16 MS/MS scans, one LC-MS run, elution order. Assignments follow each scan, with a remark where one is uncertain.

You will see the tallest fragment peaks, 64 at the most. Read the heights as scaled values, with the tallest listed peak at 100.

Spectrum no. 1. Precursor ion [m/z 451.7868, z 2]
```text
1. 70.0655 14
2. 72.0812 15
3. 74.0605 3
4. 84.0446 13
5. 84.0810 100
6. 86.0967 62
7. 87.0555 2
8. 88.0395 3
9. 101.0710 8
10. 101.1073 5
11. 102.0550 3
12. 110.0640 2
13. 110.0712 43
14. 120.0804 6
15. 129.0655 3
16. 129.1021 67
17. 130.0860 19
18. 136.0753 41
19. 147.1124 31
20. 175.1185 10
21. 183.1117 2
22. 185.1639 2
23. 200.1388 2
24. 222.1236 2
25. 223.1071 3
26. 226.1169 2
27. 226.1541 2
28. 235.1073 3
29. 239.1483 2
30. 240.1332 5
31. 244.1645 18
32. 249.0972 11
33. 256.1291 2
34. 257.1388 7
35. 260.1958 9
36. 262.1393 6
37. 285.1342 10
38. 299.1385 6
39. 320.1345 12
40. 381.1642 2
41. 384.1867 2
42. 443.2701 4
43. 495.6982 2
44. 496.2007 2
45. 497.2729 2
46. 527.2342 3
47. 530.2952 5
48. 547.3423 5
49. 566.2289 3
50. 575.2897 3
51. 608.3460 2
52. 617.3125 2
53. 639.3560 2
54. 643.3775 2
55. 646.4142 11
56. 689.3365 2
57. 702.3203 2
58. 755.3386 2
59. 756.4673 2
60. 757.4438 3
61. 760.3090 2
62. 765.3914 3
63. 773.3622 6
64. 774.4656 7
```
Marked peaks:
147.1124,y1 +K
260.1958,y2 +L
547.3423,y5 +SSI
646.4142,y6 +V
774.4656,y7 +Q
443.2701,b4
530.2952,b5 +S
643.3775,b6 +I
756.4673,b7 +L
129.1021,y1-18
130.0860,y1-17
757.4438,y7-17
239.1483,b2-18
240.1332,b2-17
257.1388,b5-17^2+
101.1073,a1
72.0812,Imm-V
84.0446,Imm-Q-17
84.0810,Imm-K-17
86.0967,Imm-L/I
101.0710,Imm-Q
Likeliest peptide: KQVSSILK
Posterior probability: 0.95

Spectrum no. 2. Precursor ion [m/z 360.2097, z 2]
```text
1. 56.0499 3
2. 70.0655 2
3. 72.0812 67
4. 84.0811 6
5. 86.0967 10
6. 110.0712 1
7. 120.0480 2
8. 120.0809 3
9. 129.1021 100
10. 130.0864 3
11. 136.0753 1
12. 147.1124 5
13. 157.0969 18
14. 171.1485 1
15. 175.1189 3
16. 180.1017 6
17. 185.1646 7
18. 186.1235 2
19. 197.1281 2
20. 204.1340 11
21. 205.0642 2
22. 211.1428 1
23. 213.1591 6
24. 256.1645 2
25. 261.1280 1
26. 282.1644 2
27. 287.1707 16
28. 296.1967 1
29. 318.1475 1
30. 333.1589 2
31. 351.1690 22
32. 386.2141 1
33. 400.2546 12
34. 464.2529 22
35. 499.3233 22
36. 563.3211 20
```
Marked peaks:
147.1124,y1 +K
204.1340,y2 +G
351.1690,y3 +M[+15.9949]
464.2529,y4 +L
563.3211,y5 +V
282.1644,y5^2+
157.0969,b2 +GV
256.1645,b3 +V
130.0864,y1-17
186.1235,y2-18
287.1707,y3-64
333.1589,y3-18
400.2546,y4-64
499.3233,y5-64
129.1021,a2
185.1646,int(VL-28)
205.0642,int(M[+15.9949]G)
213.1591,int(VL)
261.1280,int(LM[+15.9949])
318.1475,int(LM[+15.9949]G)
72.0812,Imm-V
84.0811,Imm-K-17
86.0967,Imm-L/I
Likeliest peptide: GVVLM[+15.9949]GK
Posterior probability: 0.99

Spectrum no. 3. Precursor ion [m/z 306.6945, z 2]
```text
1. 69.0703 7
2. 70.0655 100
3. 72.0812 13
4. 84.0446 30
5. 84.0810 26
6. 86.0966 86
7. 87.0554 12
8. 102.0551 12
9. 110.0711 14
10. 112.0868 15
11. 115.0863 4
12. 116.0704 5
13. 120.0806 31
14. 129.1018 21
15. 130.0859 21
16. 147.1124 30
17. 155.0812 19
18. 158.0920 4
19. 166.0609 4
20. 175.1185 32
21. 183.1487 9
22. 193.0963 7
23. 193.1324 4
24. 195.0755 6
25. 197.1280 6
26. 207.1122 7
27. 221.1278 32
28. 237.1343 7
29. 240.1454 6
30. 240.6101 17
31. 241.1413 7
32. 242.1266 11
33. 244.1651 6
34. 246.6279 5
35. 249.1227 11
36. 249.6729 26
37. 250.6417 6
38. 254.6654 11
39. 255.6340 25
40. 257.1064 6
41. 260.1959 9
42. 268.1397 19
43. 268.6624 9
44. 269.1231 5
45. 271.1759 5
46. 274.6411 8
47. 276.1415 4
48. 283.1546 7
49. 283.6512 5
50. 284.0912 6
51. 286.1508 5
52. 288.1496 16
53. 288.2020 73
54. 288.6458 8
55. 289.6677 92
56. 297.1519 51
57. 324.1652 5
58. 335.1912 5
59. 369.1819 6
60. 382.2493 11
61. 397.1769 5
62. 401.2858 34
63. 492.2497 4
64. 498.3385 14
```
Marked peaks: nothing assigned
Likeliest peptide: unknown

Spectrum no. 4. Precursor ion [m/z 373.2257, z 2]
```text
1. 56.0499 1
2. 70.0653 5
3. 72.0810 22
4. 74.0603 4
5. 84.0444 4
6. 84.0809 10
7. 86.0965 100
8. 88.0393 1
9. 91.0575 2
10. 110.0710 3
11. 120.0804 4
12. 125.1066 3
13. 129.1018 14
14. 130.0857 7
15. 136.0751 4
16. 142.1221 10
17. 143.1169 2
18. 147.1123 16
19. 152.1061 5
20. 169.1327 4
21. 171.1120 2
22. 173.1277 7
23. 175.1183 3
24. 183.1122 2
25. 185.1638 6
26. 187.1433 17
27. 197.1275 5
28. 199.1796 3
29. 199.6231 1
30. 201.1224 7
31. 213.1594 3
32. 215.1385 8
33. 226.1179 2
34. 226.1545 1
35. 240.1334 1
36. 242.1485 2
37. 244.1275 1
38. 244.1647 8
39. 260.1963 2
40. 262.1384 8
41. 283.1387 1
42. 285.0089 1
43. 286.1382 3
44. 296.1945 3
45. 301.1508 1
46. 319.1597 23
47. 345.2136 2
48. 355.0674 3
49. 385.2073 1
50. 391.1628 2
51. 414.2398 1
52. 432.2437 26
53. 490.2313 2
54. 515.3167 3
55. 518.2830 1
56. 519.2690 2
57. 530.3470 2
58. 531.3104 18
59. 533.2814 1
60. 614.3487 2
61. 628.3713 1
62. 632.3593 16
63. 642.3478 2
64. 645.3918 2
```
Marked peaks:
147.1123,y1 +K
262.1384,y2 +D
319.1597,y3 +G
432.2437,y4 +L
531.3104,y5 +V
632.3593,y6 +T
215.1385,b2 +LT
129.1018,y1-18
130.0857,y1-17
244.1275,y2-18
301.1508,y3-18
614.3487,y6-18
197.1275,b2-18
296.1945,b3-18
187.1433,a2
143.1169,int(LG-28)
171.1120,int(LG)
173.1277,int(TV-28)
183.1122,int(TV-18)
185.1638,int(VL-28)
201.1224,int(TV)
213.1594,int(VL)
286.1382,int(LGD)
385.2073,int(VLGD)
72.0810,Imm-V
74.0603,Imm-T
84.0809,Imm-K-17
86.0965,Imm-L/I
88.0393,Imm-D
Likeliest peptide: LTVLGDK
Posterior probability: 0.90

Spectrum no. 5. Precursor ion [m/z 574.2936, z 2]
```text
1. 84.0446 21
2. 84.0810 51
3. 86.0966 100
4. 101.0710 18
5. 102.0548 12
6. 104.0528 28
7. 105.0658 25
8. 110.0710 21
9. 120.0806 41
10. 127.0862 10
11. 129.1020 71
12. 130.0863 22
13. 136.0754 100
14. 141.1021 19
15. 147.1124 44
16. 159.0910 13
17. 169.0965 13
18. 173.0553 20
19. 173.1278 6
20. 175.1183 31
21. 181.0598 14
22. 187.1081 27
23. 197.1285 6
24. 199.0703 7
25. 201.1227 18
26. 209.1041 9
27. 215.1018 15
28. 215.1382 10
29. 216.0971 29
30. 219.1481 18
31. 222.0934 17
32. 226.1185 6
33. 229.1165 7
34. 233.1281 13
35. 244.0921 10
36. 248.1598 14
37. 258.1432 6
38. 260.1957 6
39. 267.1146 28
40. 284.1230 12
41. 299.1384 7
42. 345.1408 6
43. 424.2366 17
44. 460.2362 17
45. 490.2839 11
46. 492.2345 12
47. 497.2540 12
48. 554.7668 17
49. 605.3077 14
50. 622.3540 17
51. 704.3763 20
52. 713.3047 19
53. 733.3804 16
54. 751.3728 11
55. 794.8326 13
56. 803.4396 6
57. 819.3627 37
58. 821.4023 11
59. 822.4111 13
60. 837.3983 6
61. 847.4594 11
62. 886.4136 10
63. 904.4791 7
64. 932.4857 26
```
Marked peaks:
147.1124,y1 +K
490.2839,y4 +LTE
605.3077,y5 +D
704.3763,y6 +V
803.4396,y7 +V
932.4857,y8 +E
216.0971,b2 +SQ
345.1408,b3 +E
129.1020,y1-18
130.0863,y1-17
258.1432,y2-18
199.0703,b2-17
84.0446,Imm-E-18
84.0810,Imm-K-17
86.0966,Imm-L/I
101.0710,Imm-Q
102.0548,Imm-E
Likeliest peptide: SQEVVDLTEK
Posterior probability: 0.99

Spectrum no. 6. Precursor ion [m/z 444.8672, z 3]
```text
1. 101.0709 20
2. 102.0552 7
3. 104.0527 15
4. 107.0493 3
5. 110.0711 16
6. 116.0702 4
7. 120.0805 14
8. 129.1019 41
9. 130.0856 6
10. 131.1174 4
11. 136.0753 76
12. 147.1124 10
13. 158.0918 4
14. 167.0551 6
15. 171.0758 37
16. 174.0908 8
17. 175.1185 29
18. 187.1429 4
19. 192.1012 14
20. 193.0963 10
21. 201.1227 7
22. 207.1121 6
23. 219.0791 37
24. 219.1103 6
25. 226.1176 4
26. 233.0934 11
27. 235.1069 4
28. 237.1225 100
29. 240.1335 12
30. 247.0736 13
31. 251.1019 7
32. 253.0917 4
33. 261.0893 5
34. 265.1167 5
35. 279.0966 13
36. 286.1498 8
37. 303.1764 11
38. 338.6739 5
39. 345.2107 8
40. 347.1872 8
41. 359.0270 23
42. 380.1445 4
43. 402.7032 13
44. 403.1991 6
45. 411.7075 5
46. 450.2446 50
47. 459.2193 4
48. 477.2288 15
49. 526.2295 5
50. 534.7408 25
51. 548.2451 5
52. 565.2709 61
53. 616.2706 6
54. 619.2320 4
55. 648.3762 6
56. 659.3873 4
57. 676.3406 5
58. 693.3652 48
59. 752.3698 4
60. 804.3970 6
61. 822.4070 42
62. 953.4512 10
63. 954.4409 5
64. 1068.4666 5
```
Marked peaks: nothing assigned
Likeliest peptide: unassigned

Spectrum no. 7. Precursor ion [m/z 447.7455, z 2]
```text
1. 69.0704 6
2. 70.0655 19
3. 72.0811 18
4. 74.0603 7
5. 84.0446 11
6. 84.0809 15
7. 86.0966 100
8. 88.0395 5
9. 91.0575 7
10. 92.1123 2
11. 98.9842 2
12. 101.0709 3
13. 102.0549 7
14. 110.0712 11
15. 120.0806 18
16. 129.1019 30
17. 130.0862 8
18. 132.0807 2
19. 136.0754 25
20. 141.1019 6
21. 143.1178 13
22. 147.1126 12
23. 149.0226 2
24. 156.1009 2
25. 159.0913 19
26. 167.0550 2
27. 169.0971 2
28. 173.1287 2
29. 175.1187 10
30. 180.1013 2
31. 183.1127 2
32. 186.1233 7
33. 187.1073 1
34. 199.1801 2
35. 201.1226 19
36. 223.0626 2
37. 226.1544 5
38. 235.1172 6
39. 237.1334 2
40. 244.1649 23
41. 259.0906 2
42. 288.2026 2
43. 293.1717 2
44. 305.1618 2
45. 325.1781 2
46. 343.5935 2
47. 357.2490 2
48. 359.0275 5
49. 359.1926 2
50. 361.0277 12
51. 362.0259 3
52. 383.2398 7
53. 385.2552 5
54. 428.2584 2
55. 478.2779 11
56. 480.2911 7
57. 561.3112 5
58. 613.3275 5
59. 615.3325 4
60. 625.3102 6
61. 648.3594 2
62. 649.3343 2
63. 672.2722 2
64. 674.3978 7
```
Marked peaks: nothing assigned
Likeliest peptide: not identified

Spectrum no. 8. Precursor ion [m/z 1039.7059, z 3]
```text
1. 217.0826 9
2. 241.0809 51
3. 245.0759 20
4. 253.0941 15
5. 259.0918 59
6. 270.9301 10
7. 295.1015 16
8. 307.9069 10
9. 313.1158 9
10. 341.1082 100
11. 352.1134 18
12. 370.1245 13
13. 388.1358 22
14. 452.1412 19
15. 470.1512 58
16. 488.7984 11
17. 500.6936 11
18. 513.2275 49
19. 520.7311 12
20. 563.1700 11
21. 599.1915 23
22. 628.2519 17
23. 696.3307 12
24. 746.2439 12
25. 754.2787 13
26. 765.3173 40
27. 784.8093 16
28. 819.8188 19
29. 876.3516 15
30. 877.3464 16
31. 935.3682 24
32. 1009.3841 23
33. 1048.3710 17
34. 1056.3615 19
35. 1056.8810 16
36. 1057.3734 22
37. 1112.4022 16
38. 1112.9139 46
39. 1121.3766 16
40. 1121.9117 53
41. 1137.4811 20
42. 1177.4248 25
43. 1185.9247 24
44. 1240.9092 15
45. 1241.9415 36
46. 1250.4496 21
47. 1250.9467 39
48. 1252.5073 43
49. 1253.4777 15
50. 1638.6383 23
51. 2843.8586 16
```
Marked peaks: nothing assigned
Likeliest peptide: unidentified

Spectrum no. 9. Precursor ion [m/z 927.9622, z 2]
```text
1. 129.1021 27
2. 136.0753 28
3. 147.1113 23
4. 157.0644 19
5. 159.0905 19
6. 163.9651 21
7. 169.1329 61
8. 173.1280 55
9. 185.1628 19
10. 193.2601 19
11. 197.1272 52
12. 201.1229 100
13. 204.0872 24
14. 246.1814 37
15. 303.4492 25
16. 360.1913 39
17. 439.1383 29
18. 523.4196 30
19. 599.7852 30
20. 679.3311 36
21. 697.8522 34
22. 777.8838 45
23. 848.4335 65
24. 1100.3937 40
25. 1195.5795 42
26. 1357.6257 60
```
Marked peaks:
147.1113,y1 +K
246.1814,y2 +V
848.4335,y8
1357.6257,y12
201.1229,b2 +SL
129.1021,y1-18
173.1280,a2
169.1329,int(PV-28)
197.1272,int(PV)
360.1913,int(PVY)
136.0753,Imm-Y
Likeliest peptide: SLTPVYAM[+15.9949]QGITESDVK
Posterior probability: 0.85

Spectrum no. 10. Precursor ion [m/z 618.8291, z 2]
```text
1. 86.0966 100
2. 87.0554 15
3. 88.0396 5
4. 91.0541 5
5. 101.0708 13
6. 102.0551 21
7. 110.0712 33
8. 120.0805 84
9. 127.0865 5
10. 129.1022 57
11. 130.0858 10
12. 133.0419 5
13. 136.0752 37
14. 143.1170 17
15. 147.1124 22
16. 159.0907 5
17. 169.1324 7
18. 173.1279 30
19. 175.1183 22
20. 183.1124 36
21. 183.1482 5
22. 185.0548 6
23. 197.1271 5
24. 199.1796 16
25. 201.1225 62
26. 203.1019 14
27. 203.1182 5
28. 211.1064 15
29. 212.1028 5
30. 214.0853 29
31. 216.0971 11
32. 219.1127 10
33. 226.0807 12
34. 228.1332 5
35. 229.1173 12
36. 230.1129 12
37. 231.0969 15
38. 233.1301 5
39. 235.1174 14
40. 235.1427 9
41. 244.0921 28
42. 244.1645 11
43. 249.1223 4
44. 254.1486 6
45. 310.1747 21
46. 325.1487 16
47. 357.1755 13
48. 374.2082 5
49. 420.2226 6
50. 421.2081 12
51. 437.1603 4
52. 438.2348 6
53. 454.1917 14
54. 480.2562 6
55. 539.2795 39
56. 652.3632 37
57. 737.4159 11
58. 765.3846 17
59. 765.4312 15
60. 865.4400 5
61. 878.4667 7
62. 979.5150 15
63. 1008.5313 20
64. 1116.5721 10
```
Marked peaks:
147.1124,y1 +K
310.1747,y2 +Y
438.2348,y3 +Q
539.2795,y4 +T
652.3632,y5 +L
1008.5313,y8 +NEL
229.1173,b2 +EV
129.1022,y1-18
130.0858,y1-17
420.2226,y3-18
421.2081,y3-17
211.1064,b2-18
325.1487,b3-18
454.1917,b4-18
102.0551,a1
201.1225,a2
357.1755,int(NEL)
86.0966,Imm-L/I
87.0554,Imm-N
101.0708,Imm-Q
136.0752,Imm-Y
Likeliest peptide: EVNELLTQYK
Posterior probability: 0.98

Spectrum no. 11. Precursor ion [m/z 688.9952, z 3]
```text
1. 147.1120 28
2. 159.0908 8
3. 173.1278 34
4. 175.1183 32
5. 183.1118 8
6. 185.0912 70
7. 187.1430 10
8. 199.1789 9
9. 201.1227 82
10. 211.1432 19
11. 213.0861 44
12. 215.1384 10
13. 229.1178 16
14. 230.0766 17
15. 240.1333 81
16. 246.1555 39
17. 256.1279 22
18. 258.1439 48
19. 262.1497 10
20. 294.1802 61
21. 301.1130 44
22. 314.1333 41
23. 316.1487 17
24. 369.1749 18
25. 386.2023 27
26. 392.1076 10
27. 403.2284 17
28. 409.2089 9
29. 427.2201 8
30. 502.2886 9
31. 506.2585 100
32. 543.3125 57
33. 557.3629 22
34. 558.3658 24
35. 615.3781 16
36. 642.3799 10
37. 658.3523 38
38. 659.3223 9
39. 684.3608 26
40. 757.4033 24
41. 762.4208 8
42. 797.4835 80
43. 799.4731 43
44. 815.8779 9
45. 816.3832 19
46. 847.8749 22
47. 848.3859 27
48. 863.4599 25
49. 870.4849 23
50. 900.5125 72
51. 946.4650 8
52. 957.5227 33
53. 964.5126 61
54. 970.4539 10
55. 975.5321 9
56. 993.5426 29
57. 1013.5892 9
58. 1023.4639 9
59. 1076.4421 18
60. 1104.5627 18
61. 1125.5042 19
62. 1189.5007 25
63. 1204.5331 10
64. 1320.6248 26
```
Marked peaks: nothing assigned
Likeliest peptide: no confident match

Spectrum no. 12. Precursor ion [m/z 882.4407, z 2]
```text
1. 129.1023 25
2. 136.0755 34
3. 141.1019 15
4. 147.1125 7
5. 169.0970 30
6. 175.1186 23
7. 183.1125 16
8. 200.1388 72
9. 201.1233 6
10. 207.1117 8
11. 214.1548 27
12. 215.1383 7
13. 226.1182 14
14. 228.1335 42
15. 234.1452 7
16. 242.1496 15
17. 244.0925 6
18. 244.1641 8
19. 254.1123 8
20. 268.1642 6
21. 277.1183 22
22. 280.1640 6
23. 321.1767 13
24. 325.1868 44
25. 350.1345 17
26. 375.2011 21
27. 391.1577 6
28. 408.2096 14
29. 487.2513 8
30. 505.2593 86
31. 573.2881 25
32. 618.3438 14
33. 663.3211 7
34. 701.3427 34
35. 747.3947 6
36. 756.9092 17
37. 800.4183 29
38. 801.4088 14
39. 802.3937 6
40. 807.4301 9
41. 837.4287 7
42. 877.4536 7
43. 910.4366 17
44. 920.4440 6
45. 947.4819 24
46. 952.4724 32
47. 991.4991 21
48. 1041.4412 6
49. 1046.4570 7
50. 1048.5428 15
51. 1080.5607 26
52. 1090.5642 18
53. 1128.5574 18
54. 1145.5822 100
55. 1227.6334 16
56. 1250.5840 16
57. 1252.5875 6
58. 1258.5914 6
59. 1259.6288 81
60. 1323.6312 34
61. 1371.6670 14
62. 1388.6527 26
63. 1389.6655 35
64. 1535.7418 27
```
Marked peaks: nothing assigned
Likeliest peptide: no reliable match

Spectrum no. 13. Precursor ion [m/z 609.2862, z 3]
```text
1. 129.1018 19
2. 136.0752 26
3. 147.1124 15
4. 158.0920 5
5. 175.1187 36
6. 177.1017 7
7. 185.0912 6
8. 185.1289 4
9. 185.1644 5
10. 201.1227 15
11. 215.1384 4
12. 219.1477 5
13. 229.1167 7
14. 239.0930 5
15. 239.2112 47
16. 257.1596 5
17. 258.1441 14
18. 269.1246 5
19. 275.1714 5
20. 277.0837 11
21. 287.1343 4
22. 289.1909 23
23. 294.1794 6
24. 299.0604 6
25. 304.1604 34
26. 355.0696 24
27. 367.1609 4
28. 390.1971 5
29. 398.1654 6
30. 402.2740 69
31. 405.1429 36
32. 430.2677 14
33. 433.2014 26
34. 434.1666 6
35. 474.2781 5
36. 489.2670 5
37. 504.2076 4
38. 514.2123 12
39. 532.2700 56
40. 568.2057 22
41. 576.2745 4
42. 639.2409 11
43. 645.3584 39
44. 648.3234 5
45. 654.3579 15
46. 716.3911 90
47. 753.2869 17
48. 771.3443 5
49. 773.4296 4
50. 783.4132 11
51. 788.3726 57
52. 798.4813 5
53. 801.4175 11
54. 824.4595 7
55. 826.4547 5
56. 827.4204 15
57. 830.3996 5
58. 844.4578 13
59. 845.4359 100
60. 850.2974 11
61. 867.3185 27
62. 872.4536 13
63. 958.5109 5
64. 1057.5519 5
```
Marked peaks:
175.1187,y1 +R
304.1604,y2 +E
433.2014,y3 +E
532.2700,y4 +V
645.3584,y5 +L
716.3911,y6 +A
845.4359,y7 +E
958.5109,y8 +L
277.0837,b2 +M[+15.9949]E
405.1429,b3 +Q
568.2057,b4 +Y
639.2409,b5 +A
753.2869,b6 +N
867.3185,b7 +N
158.0920,y1-17
287.1343,y2-17
827.4204,y7-18
830.3996,y14-18^2+
504.2076,b4-64
850.2974,b7-17
185.1289,int(AL)
201.1227,int(VE-28)
229.1167,int(VE)
136.0752,Imm-Y
Likeliest peptide: M[+15.9949]EQYANNLEALVEER via the M+1 peak
Posterior probability: 0.90

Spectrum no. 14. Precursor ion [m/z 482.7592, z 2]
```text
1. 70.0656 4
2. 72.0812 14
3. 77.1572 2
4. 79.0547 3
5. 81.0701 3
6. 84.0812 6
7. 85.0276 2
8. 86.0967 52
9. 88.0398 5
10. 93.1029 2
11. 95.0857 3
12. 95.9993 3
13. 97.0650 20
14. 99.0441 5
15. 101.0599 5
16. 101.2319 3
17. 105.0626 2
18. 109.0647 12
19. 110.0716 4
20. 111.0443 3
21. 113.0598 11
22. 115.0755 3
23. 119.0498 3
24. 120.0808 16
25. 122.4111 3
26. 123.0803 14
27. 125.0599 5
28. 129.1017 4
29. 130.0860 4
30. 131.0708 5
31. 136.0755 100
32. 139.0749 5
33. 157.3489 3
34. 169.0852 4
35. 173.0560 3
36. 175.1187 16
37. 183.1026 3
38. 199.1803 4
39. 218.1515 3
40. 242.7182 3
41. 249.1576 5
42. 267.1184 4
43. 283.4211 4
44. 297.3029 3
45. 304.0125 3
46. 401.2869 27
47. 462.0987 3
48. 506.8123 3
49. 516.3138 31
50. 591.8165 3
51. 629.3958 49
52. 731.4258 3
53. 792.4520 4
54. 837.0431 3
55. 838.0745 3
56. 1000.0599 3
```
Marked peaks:
175.1187,y1 +R
401.2869,y3 +LL
516.3138,y4 +D
629.3958,y5 +L
792.4520,y6 +Y
173.0560,b2 +DG
88.0398,a1
86.0967,Imm-L/I
136.0755,Imm-Y
Likeliest peptide: DGYLDLLR
Posterior probability: 0.80

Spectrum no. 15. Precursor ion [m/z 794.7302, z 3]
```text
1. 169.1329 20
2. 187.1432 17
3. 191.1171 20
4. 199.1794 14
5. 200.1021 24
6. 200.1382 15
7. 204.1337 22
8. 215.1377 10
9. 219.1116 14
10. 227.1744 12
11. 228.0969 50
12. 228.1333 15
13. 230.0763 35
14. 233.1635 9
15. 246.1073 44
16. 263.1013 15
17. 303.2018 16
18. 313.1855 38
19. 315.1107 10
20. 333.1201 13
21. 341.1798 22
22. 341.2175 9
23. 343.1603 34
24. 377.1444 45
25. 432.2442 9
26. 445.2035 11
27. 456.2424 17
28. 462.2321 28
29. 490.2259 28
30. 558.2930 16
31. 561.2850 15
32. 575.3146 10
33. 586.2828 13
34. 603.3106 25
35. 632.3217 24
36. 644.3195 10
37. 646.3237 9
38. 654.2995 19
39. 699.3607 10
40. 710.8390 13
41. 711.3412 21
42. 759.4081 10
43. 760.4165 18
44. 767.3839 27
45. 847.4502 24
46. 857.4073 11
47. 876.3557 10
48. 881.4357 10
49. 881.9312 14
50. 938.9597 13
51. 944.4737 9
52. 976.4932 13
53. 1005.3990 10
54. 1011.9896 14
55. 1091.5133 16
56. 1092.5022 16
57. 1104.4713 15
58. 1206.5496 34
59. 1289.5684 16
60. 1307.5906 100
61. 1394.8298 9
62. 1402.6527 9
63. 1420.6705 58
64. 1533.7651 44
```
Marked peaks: nothing assigned
Likeliest peptide: no peptide assigned
Part of the spectrum fits: SGTIFDNILITDDESKAEEVGK (3+), giving y2 204.1337, b3 246.1073, y3 303.2018, y4 432.2442, y5 561.2850, y6 632.3217, y7 760.4165, y8 847.4502, y9 976.4932, y11 1206.5496, y12 1307.5906, y14 1533.7651

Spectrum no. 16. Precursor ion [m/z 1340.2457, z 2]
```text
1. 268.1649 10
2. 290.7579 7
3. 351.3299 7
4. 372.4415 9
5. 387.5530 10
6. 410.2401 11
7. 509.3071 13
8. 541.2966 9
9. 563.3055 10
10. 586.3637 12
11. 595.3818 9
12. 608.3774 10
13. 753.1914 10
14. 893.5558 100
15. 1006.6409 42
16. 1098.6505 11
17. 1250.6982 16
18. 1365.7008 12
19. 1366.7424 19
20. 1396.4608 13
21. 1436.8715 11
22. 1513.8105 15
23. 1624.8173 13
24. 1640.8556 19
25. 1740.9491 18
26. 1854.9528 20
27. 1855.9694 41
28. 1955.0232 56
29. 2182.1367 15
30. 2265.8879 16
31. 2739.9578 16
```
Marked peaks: nothing assigned
Likeliest peptide: not identified

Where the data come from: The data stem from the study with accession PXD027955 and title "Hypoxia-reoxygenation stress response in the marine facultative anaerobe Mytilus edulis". This sample is of Mytilus edulis origin. Conditions of this sample: material: digestive gland mitochondria; extract: phosphoprotein enrichment; treatment: normoxic control. Cleavage enzyme: trypsin. These spectra were measured on Q Exactive.